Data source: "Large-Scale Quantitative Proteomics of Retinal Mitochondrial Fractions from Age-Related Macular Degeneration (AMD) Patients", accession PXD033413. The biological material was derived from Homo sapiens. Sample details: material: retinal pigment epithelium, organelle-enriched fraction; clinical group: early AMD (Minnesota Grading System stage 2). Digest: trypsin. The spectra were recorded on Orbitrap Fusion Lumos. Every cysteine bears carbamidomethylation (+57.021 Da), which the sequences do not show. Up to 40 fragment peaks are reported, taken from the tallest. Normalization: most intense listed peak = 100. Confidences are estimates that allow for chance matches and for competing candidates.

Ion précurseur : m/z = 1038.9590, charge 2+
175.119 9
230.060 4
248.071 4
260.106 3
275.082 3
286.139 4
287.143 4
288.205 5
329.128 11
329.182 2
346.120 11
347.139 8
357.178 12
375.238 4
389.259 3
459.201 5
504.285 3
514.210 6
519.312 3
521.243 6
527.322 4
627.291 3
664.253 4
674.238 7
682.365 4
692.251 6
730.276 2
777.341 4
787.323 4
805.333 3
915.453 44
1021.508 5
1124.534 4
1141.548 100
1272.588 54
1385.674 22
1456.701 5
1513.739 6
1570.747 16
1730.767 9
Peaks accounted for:
175.119: y1
375.238: y3
504.285: y4
915.453: y8
1141.548: y10
1272.588: y11
1385.674: y12
1456.701: y13
1513.739: y14
1570.747: y15
1730.767: y16
248.071: b2
347.139: b3
692.251: b7
805.333: b8
1124.534: y10-NH3
230.060: b2-H2O
329.128: b3-H2O
674.238: b7-H2O
787.323: b8-H2O
664.253: a7
777.341: a8
260.106: internal VC
275.082: internal CGG
346.120: internal CGGA
Assignment: CSVCGGAIMPEPGQEETVR [near certain]
Formula: C83H137N25O31S3
Precursor mass error: -1.9 ppm
Matched intensity: 84%
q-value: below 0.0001
Protein's organism: Homo sapiens
Neutral mass: 2075.903 Da